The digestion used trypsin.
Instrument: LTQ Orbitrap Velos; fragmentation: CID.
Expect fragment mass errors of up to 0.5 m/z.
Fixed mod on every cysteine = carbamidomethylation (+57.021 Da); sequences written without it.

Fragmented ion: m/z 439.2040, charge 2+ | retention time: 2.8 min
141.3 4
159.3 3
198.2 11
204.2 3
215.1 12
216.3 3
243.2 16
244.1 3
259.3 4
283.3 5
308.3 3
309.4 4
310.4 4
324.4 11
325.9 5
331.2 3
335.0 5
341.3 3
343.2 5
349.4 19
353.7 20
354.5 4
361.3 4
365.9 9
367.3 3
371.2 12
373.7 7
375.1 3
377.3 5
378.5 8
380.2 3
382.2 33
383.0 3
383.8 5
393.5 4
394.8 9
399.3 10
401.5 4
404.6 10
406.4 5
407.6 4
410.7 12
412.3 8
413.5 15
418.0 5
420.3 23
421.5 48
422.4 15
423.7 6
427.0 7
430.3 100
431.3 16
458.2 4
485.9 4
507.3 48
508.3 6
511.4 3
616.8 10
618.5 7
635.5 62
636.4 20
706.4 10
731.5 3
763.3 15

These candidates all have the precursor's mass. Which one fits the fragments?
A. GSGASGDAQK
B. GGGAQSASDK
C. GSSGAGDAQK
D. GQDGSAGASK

B (GGGAQSASDK).

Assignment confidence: very strong
Fragment annotation:
* 349.4 = y3
* 420.3 = y4
* 507.3 = y5
* 635.5 = y6
* 706.4 = y7
* 353.7 = y7(2+)
* 763.3 = y8
* 382.2 = y8(2+)
* 410.7 = y9(2+)
* 243.2 = b4
* 371.2 = b5
* 458.2 = b6
* 731.5 = b9
* 331.2 = y3-H2O
* 511.4 = b7-H2O
* 215.1 = a4
* 430.3 = parent-H2O(2+)
* 508.3 = y5 iso1
* 636.4 = y6 iso1